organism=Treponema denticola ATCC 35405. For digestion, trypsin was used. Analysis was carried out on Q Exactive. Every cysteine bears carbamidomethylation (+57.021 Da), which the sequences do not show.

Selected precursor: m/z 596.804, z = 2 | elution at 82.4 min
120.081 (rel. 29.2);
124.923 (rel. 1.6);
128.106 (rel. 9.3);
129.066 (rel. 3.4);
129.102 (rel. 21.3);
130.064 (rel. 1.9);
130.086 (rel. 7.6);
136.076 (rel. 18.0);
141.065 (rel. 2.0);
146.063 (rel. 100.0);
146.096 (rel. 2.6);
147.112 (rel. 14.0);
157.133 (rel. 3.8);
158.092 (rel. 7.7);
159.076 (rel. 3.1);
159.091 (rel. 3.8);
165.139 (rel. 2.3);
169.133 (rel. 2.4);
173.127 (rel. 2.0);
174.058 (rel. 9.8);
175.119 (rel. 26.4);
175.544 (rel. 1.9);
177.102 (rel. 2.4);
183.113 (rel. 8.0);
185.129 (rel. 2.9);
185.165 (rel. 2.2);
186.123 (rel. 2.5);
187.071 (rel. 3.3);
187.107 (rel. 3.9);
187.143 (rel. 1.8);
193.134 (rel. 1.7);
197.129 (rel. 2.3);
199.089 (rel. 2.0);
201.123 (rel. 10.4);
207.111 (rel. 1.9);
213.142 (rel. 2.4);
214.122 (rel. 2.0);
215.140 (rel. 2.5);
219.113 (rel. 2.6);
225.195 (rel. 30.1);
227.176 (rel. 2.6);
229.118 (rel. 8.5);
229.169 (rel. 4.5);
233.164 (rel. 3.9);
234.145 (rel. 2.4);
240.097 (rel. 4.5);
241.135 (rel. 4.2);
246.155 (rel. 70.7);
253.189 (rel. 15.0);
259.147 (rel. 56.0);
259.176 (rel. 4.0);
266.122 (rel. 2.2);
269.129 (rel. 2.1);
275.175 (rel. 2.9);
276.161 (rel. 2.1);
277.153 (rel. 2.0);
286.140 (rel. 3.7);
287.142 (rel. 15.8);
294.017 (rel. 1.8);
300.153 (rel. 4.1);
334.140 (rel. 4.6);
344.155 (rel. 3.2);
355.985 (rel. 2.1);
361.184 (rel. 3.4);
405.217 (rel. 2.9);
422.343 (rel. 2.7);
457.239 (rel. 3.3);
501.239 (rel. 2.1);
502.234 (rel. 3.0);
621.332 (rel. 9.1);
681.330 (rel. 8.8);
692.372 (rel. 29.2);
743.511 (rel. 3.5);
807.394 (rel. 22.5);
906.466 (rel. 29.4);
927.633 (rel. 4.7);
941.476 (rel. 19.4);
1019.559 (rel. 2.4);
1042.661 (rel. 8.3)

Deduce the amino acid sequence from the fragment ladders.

The neutral mass calculated from the precursor m/z 596.804 and charge 2+ is 1191.593 Da.

Starting from water plus a proton (19.018), the y series reads from the C-terminus:
y1 175.119: +156.101 = R
y2 246.155: +71.036 = A
y3 361.184: +115.029 = D
y5 621.332: +260.148 = tentatively F + L/I, order unknown
y6 692.372: +71.040 = A
y7 807.394: +115.022 = D
y8 906.466: +99.072 = V
y9 1019.559: +113.093 = L/I
Gap from the last y ion to MH+: 173.04 = M(+15.99) with the terminal +26.02

b ladder as read from the N-terminus, with a proton (1.007) as the base:
b1 174.058: +173.051 = M(+15.99) with the terminal +26.02
b2 287.142: +113.084 = L/I
b4 501.239: +214.097 = tentatively D + V, order unknown

These steps get as far as (+26.02)-M(+15.99)LVDA[260.148 Da]DAR, leaving the gaps open. L stands for leucine or isoleucine, which have the same mass.

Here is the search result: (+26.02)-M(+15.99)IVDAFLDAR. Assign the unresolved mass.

FL weighs 260.152, for the gap of 260.148.
Total: 1191.596 Da calculated, 1191.593 Da from the precursor.

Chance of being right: 90%
Fragment annotation: a1 (146.06), y2 (246.16), a2 (259.15), y8 (906.47), imm F (120.08), y6 (692.37), y1 (175.12), y7 (807.39), b2 (287.14), int. LD-CO (201.12), b1 (174.06), y5 (621.33), int. LD (229.12), y1-NH3 (158.09), int. DAF (334.14), int. LDA (300.15), int. VDA (286.14), y3 (361.18), y4-NH3 (457.24), int. DA (187.07), y3-NH3 (344.16), int. DA-CO (159.08), int. AF (219.11), y9 (1019.56), b4 (501.24), b2-H2O (269.13)